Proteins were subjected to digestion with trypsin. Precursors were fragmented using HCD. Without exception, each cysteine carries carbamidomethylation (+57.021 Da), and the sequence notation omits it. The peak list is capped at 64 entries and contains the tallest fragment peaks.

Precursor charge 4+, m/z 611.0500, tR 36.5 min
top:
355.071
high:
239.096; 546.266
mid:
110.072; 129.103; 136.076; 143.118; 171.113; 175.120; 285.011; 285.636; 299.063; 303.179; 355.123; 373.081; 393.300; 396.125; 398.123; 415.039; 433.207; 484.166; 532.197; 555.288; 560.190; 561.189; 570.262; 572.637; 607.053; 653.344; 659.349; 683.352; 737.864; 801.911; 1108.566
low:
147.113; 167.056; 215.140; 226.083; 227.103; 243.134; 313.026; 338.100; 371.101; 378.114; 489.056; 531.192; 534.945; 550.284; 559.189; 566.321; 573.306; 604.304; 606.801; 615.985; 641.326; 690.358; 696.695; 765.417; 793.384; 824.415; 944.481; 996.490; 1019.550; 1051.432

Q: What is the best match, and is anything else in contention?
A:
- [Gln->pyro-Glu]-QNEELEIKNNHLNQAIHEER (good)

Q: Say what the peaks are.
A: 175.120 y1; 433.207 y3; 570.262 y4; 285.636 y4^2+; 683.352 y5; 996.490 y8; 555.288 y9^2+; 737.864 y12^2+; 801.911 y13^2+; 534.945 y13^3+; 572.637 y14^3+; 653.344 y16^3+; 1108.566 y18^2+; 226.083 b2; 355.123 b3; 484.166 b4; 793.384 y13-17^2+; 338.100 b3-17; 606.801 prec-17^4+; 110.072 H immonium; 607.053 prec-17^4+ isotope

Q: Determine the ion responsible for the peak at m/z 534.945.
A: Ion y13^3+ is the peak at m/z 534.945: the last 13 residues (KNNHLNQAIHEER), charge 3+.

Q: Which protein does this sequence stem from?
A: RalA-binding protein 1 (RALBP1, Q15311), residues 562 to 581.